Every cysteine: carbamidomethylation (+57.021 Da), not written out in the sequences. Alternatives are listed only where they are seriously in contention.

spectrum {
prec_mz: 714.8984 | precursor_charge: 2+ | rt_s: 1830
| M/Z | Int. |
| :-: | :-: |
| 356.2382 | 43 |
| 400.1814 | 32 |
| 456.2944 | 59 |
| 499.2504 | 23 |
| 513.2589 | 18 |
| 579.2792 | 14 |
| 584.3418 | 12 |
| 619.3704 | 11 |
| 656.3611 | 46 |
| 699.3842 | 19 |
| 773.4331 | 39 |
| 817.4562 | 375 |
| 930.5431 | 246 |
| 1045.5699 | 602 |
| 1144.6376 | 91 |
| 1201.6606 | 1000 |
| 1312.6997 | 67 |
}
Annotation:
int QGVD 400.1814
y4 456.2944
b5 499.2504
y12-H2O++ 656.3611
y6-NH3 699.3842
y7 817.4562
y8 930.5431
y9 1045.5699
y10 1144.6376
y11 1201.6606
y12-NH3 1312.6997
Best match: VQGVDITPYPIAR
How sure: 99%
Mods: none
Theoretical neutral mass: 1427.7773 Da
Precursor error: +3.5 ppm
Share of listed intensity explained: 95%
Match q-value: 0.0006
Precursor neutral mass: 1427.782 Da

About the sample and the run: Biological source: Arabidopsis thaliana. Sample details: material: rosette leaf, StrepTactin affinity eluate. The enzyme used for digestion was trypsin. The instrument was Q Exactive.